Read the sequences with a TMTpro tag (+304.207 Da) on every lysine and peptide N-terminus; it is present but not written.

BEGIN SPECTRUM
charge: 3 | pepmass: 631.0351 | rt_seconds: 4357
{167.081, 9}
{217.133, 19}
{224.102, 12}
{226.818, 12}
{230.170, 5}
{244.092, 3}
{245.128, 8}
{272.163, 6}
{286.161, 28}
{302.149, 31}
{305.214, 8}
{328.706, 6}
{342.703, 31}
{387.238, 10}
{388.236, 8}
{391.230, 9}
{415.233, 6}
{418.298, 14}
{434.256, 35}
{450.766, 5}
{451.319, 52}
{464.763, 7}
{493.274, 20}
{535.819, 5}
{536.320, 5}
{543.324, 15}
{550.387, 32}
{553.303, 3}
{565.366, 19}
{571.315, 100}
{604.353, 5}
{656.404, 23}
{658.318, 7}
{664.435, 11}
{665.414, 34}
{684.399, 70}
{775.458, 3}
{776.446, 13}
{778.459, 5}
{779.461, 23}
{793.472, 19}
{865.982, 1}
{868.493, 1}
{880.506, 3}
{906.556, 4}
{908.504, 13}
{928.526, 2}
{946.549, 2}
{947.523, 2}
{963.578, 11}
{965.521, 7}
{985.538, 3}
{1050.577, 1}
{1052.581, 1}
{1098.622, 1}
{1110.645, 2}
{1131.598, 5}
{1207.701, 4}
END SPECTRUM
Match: EHLPFGLQDVK
Certainty: 0.99
Alternatives: n/a
Formula: C75[13C]14H141N17[15N]4O23
Cleavages seen: 10 of 10
Taxon: Bdellovibrio bacteriovorus
Precursor neutral mass: 1890.083 Da
Assignments: 217.133 int(PF-CO), 244.092 int(QD), 245.128 int(PF), 286.161 b2^2, 302.149 int(PFG), 305.214 cleaved tag, 342.703 b3^2, 388.236 y4-H2O^2, 391.230 b4^2, 415.233 int(LPFG), 434.256 b1, 451.319 y1, 464.763 b5^2, 493.274 b6^2, 543.324 a2, 550.387 y2, 553.303 b2-H2O, 571.315 b2, 604.353 y8^2, 656.404 a3, 658.318 int(PFGLQD), 665.414 y3, 684.399 b3, 775.458 y4-H2O, 776.446 y4-NH3, 793.472 y4, 906.556 y5, 928.526 b5, 946.549 y6-NH3, 963.578 y6, 985.538 b6, 1098.622 b7, 1110.645 y7, 1207.701 y8

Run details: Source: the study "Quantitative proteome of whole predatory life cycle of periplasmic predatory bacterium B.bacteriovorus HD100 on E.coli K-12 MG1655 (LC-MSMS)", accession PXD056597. The sample material stems from Bdellovibrio bacteriovorus HD100. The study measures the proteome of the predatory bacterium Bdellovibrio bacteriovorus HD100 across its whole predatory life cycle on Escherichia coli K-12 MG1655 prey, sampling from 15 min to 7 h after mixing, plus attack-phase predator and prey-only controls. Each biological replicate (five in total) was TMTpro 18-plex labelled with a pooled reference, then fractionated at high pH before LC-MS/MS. Conditions of this sample: strain: HD100 and K-12 MG1655; material: cell pellet; genotype: wild type; medium: Ca/HEPES buffer. Proteolytic enzyme: trypsin. Which instrument? Orbitrap Fusion Lumos.